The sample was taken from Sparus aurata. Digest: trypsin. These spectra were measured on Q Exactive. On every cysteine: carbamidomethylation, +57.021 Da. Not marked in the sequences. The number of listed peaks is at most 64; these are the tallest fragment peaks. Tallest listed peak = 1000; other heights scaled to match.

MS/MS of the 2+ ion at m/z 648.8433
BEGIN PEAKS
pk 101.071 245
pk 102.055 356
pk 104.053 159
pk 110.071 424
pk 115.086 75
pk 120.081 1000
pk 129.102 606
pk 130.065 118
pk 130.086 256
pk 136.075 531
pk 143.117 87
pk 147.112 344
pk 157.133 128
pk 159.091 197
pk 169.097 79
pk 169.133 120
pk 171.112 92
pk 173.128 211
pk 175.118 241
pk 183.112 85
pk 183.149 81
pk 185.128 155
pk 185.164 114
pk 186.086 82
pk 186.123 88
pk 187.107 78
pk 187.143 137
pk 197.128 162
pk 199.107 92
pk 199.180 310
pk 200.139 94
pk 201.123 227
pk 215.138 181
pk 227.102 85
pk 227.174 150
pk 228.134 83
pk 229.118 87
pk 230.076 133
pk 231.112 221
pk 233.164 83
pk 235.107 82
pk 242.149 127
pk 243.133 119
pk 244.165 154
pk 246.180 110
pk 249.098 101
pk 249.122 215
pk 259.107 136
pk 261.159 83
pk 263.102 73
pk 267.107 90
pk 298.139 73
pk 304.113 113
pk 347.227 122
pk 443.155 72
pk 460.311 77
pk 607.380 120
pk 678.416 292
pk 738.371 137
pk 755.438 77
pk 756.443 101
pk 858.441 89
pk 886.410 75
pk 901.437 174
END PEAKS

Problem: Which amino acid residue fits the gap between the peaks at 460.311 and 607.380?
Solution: A gap of 147.069 fits phenylalanine (F), residue mass 147.068.

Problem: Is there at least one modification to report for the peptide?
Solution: No.

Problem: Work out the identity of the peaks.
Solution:
y1 +K 147.112
y2 +V 246.180
y3 +T 347.227
y4 +L 460.311
y5 +F 607.380
y6 +A 678.416
y1-18 129.102
y1-17 130.086
b2-18 259.107
a1 102.055
a2 249.122
immonium F 120.081

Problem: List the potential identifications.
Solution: EFDNIAFLTVK
Match confidence: confident, 99%

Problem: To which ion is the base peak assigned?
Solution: m/z 120.081, ion immonium F, the immonium ion of phenylalanine.

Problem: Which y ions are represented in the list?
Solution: y1, y2, y3, y4, y5 and y6.

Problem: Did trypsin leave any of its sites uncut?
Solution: None were missed.

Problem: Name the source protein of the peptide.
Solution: Carboxypeptidase (ctsa, A0A671V4V1), residues 458 to 468.